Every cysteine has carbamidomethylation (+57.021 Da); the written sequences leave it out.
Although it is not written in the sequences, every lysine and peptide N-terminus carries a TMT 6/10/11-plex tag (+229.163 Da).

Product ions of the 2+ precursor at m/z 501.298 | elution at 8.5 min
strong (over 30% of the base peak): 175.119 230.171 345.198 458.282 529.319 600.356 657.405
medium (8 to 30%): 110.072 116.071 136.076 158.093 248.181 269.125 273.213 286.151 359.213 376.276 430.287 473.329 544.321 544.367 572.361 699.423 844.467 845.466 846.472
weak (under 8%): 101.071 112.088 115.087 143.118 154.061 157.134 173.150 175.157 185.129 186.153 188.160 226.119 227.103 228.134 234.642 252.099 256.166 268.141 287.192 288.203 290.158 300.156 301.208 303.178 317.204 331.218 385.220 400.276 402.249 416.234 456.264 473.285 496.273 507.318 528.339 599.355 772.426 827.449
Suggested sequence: DLAAVQR (confident, 99%)
Molecular formula: C40[13C]4H77N12[15N]O13
Calculated monoisotopic mass: 1000.5868 Da
Intensity explained: 62%
Backbone bonds with an ion: 6 of 6
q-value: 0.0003
Protein's organism: Danio rerio
Fragment assignments: 600.356 b4, 230.171 cleaved tag, 529.319 b3, 175.119 y1, 345.198 b1, 657.405 y6, 458.282 b2, 286.151 y2-17, 699.423 b5, 158.093 y1-17, 572.361 a4, 430.287 a2, 544.321 y5, 101.071 imm(Q), 112.088 imm(R-17), 228.134 int VQ, 256.166 int LAA, 473.285 y4, 185.129 int LA, 303.178 y2, 385.220 y3-17, 402.249 y3, 157.134 int LA-28, 317.204 a1

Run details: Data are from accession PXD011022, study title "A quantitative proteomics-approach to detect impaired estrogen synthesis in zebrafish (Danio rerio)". The sample comes from Danio rerio. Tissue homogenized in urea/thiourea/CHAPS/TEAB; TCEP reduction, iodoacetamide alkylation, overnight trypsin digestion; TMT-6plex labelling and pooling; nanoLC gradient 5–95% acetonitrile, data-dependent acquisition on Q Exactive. Experimental condition: material: testis; time: 21 days exposure. Enzymatic digestion was performed using trypsin. Mass spectrometer used: Q Exactive.